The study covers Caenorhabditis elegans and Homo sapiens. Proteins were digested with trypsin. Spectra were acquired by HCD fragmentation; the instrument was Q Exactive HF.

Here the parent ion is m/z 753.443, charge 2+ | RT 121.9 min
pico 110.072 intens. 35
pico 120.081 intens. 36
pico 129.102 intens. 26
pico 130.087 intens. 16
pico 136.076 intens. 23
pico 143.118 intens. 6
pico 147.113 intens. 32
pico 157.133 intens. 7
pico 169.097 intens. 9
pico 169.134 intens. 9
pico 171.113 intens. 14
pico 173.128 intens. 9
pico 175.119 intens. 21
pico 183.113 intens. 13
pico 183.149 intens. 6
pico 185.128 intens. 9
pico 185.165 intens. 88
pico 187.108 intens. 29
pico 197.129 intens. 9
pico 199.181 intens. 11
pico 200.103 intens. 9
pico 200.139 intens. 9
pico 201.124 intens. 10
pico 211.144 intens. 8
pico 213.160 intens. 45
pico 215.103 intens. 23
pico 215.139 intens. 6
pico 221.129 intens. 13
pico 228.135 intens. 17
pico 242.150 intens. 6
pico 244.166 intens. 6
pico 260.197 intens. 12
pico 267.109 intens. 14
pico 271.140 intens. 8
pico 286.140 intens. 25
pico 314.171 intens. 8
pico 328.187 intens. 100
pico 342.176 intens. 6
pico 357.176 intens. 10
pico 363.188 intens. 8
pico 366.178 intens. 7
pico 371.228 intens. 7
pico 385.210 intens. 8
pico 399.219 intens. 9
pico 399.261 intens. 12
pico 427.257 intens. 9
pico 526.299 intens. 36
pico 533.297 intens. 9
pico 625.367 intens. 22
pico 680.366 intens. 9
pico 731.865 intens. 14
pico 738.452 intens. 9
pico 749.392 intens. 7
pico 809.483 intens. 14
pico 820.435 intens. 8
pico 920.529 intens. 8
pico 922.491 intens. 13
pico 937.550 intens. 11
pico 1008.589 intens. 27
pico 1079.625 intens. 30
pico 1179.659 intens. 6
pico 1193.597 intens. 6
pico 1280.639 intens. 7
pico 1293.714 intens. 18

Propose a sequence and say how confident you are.
LVDVAAQAIVHELK
Confidence: confident
Other contenders: none

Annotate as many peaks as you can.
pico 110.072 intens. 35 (immonium H)
pico 120.081 intens. 36 (?)
pico 129.102 intens. 26 (y1-H2O)
pico 130.087 intens. 16 (y1-NH3)
pico 136.076 intens. 23 (?)
pico 143.118 intens. 6 (internal VA-CO)
pico 147.113 intens. 32 (y1)
pico 157.133 intens. 7 (internal AI-CO)
pico 169.097 intens. 9 (?)
pico 169.134 intens. 9 (?)
pico 171.113 intens. 14 (internal VA)
pico 173.128 intens. 9 (?)
pico 175.119 intens. 21 (?)
pico 183.113 intens. 13 (?)
pico 183.149 intens. 6 (?)
pico 185.128 intens. 9 (internal AI)
pico 185.165 intens. 88 (a2)
pico 187.108 intens. 29 (internal VD-CO)
pico 197.129 intens. 9 (?)
pico 199.181 intens. 11 (?)
pico 200.103 intens. 9 (internal AQ)
pico 200.139 intens. 9 (?)
pico 201.124 intens. 10 (?)
pico 211.144 intens. 8 (?)
pico 213.160 intens. 45 (b2)
pico 215.103 intens. 23 (internal VD)
pico 215.139 intens. 6 (?)
pico 221.129 intens. 13 (?)
pico 228.135 intens. 17 (?)
pico 242.150 intens. 6 (internal VAA)
pico 244.166 intens. 6 (?)
pico 260.197 intens. 12 (y2)
pico 267.109 intens. 14 (internal HE)
pico 271.140 intens. 8 (internal AAQ)
pico 286.140 intens. 25 (internal DVA)
pico 314.171 intens. 8 (internal VDV)
pico 328.187 intens. 100 (b3)
pico 342.176 intens. 6 (internal AAQA)
pico 357.176 intens. 10 (internal DVAA)
pico 363.188 intens. 8 (?)
pico 366.178 intens. 7 (internal VHE)
pico 371.228 intens. 7 (y3-H2O)
pico 385.210 intens. 8 (internal VDVA)
pico 399.219 intens. 9 (?)
pico 399.261 intens. 12 (a4)
pico 427.257 intens. 9 (b4)
pico 526.299 intens. 36 (y4)
pico 533.297 intens. 9 (?)
pico 625.367 intens. 22 (y5)
pico 680.366 intens. 9 (b7-NH3)
pico 731.865 intens. 14 (?)
pico 738.452 intens. 9 (y6)
pico 749.392 intens. 7 (?)
pico 809.483 intens. 14 (y7)
pico 820.435 intens. 8 (?)
pico 920.529 intens. 8 (y8-NH3)
pico 922.491 intens. 13 (?)
pico 937.550 intens. 11 (y8)
pico 1008.589 intens. 27 (y9)
pico 1079.625 intens. 30 (y10)
pico 1179.659 intens. 6 (?)
pico 1193.597 intens. 6 (?)
pico 1280.639 intens. 7 (?)
pico 1293.714 intens. 18 (y12)

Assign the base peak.
m/z 328.187 is assigned as b3, that is, the first 3 residues (LVD), charge 1+.

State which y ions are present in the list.
y1, y2, y4, y5, y6, y7, y8, y9, y10 and y12.

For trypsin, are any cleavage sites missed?
It has none.